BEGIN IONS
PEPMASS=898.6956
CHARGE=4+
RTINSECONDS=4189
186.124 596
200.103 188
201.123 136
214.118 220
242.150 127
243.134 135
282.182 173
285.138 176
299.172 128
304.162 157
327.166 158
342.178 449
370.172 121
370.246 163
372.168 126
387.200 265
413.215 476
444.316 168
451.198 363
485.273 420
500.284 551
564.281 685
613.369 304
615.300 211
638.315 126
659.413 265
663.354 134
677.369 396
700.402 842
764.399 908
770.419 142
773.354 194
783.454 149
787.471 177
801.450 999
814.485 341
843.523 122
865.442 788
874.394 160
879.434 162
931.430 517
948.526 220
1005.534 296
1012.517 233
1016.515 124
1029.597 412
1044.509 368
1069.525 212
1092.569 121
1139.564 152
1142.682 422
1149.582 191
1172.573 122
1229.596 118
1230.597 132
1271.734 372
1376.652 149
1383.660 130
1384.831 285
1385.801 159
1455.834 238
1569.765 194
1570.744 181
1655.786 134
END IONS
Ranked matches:
1. (cam)-KLADQC(cam)TGLQGFLVFHSFGGGTGSGFTSLLM(ox)ER - 55%
2. K(cam)LADQC(cam)TGLQGFLVFHSFGGGTGSGFTSLLM(ox)ER - 30%
The fragments leave the site open.
Identified fragments (best match):
b1: 186.124
b2-NH3: 282.182
internal GLQ: 299.172
y2: 304.162
b3: 370.246
internal FHS: 372.168
y3-CH4SO: 387.200
y3: 451.198
b4: 485.273
y4-CH4SO: 500.284
y4: 564.281
y5-CH4SO: 613.369
b11++: 615.300
y5: 677.369
y6-CH4SO: 700.402
y6: 764.399
b6: 773.354
y7-CH4SO: 801.450
y7: 865.442
b8: 931.430
y9-CH4SO: 1005.534
y8: 1012.517
a9: 1016.515
b9: 1044.509
y9: 1069.525
y10-CH4SO: 1092.569
b21++: 1139.564
b10: 1172.573
b11: 1229.596
b11 isotope: 1230.597
b12: 1376.652

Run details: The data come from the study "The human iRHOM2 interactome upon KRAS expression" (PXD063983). organism=Homo sapiens. The protease here was trypsin. Spectra from Q Exactive, fragmentation method HCD.